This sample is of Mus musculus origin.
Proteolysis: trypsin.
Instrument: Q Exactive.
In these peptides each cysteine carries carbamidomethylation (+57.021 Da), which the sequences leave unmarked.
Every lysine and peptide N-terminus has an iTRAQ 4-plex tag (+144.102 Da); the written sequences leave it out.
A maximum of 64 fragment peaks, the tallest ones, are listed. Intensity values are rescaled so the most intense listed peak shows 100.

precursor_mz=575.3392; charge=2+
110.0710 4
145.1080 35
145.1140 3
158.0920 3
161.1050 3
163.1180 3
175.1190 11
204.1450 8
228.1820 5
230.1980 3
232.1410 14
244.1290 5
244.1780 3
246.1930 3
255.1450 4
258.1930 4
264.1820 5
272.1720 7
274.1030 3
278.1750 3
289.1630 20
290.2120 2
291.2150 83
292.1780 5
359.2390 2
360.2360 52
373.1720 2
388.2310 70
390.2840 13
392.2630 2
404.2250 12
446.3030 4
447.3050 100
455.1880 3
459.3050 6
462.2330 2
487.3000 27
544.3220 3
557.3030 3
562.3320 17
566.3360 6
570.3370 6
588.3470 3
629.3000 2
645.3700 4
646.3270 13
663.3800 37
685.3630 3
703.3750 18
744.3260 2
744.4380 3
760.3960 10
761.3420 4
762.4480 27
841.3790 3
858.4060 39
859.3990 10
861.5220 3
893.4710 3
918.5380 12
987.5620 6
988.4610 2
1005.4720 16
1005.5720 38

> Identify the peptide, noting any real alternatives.
SGVVTDGVK, confident

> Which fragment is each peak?
145.1080 -> whole tag, 204.1450 -> a1, 232.1410 -> b1, 274.1030 -> internal-TDG, 289.1630 -> b2, 291.2150 -> y1, 360.2360 -> a3, 373.1720 -> internal-VTDG, 388.2310 -> b3, 390.2840 -> y2, 447.3050 -> y3, 459.3050 -> a4, 487.3000 -> b4, 544.3220 -> y4-18, 562.3320 -> y4, 566.3360 -> p-18(2+), 570.3370 -> b5-18, 588.3470 -> b5, 645.3700 -> y5-18, 663.3800 -> y5, 685.3630 -> b6-18, 703.3750 -> b6, 744.4380 -> y6-18, 760.3960 -> b7, 762.4480 -> y6, 861.5220 -> y7, 918.5380 -> y8

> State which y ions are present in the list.
y1, y2, y3, y4, y5, y6, y7 and y8.

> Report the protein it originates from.
Electron transfer flavoprotein subunit beta (Etfb, Q9DCW4), residues 27 to 35 (other genes whose proteins hold it: 1).

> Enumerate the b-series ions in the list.
b1, b2, b3, b4, b5, b6 and b7.

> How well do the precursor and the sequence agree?
The expected m/z is 575.3395, making the error -0.5 ppm.